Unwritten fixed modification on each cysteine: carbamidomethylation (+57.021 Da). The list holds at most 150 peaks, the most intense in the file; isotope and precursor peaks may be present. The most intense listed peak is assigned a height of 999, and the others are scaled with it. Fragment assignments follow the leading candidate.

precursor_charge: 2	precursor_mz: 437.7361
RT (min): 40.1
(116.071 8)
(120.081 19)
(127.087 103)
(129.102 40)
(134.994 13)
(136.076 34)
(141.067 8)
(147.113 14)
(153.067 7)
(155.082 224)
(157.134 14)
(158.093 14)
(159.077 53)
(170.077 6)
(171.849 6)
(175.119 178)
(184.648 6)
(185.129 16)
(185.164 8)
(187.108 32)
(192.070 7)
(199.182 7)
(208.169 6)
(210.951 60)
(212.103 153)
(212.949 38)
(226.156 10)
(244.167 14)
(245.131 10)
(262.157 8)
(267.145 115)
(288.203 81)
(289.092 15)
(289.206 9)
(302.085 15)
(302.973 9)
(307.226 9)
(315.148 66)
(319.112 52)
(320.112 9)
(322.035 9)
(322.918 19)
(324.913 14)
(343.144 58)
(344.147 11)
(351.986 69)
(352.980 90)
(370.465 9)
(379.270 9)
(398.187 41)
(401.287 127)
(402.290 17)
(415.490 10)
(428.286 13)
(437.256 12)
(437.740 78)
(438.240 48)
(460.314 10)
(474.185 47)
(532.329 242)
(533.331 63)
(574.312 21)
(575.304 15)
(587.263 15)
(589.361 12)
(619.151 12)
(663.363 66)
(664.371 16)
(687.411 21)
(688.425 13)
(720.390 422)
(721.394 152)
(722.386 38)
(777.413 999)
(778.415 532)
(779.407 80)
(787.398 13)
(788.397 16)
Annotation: 175.119 y1 +R, 288.203 y2 +L, 401.287 y3 +L, 532.329 y4 +M, 663.363 y5 +M, 720.390 y6 +G, 777.413 y7 +G, 155.082 b2 +PG, 212.103 b3 +G, 343.144 b4 +M, 474.185 b5 +M, 587.263 b6 +L, 158.093 y1-NH3, 127.087 a2, 315.148 a4, 245.131 int ML, 320.112 int GMM, 289.206 y2+i, 344.147 b4+i, 402.290 y3+i, 533.331 y4+i, 664.371 y5+i, 721.394 y6+i, 778.415 y7+i
Best candidate: PGGMMLLR, very strong, 99%
Mods: none
Calculated mass: 873.4565 Da
Error: +1.4 ppm
Bonds covered: 7 of 7
From protein: tRNA N(3)-cytidine methyltransferase METTL2A (METTL2A, Q96IZ6)
Taxon: Homo sapiens
Precursor neutral mass: 873.458 Da

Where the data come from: Sample species: Homo sapiens. enzyme=trypsin. Fragmentation | HCD.